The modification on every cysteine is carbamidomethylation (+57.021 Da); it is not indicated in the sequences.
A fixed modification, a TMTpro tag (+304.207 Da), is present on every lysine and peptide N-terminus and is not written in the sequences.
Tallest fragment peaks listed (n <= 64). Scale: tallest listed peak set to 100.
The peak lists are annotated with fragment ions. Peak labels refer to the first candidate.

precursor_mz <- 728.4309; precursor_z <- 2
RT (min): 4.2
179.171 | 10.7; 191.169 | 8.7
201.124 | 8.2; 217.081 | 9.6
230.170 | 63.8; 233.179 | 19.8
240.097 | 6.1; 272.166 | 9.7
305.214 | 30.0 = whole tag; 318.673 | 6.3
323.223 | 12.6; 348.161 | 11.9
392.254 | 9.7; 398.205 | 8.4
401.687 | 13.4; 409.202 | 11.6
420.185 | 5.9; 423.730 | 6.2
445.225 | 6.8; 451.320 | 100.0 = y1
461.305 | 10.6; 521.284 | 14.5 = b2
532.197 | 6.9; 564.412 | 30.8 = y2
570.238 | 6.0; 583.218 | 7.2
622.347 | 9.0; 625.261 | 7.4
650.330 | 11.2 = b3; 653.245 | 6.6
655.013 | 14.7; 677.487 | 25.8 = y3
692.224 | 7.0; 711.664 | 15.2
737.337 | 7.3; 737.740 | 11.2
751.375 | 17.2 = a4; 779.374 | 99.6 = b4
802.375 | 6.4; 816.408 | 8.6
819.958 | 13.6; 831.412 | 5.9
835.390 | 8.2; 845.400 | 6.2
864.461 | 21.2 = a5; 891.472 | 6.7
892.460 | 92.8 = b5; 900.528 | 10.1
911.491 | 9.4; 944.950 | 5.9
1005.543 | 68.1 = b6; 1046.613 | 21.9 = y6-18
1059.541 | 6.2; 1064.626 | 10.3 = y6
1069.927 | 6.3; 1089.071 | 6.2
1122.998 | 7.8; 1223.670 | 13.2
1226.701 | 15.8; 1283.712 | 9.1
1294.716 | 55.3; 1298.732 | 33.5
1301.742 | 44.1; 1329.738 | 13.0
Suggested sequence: SEEEIIK
P(correct): 0.98
Could also be: none
PTMs: only the fixed ones
Formula: C52[13C]14H112N10[15N]4O21
Theoretical neutral mass: 1454.8478 Da
Precursor error: -0.3 ppm
Explained intensity: 46%
Backbone bonds with an ion: 6 of 6
Observed mass: 1454.847 Da
Cleavage: one end was not made by the enzyme

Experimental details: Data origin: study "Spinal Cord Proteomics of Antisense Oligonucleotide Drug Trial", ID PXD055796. Material from Homo sapiens was analysed. The sample: run type: fraction series; material: spinal cord tissue; extract: high-pH reversed-phase peptide fraction; fraction: 49. Protein digestion was performed with trypsin. Spectra were acquired by HCD fragmentation; the instrument was Orbitrap Astral.